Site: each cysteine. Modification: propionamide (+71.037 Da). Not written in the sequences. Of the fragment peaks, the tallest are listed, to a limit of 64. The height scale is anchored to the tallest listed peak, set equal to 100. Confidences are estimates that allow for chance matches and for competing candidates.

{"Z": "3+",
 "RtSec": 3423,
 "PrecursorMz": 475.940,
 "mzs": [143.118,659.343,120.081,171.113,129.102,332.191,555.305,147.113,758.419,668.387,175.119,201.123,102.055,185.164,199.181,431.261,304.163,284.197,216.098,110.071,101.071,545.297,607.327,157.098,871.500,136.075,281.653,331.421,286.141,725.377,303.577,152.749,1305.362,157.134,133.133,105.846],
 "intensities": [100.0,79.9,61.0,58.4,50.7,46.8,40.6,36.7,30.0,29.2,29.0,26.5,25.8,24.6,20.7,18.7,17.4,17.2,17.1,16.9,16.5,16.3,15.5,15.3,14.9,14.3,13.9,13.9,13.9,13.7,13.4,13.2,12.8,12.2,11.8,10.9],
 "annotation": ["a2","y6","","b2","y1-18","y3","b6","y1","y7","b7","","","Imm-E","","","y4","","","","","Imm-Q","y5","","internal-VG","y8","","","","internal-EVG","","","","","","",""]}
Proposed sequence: GLEVGVLVNNVGQK
Probability correct: 99%
Modifications: none; Cleavages seen: 8 of 13; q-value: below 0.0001

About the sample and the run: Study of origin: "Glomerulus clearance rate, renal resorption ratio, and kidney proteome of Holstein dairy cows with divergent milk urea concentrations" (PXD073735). Origin (species): Bos taurus. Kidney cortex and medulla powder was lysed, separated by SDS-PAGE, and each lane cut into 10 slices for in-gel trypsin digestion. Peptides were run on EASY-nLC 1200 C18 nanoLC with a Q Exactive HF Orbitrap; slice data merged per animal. Recorded for this sample: strain: German Holstein; material: kidney cortex and medulla; medium: total mixed ration, 15% crude protein. The digestion used trypsin. The instrument used was Q Exactive HF.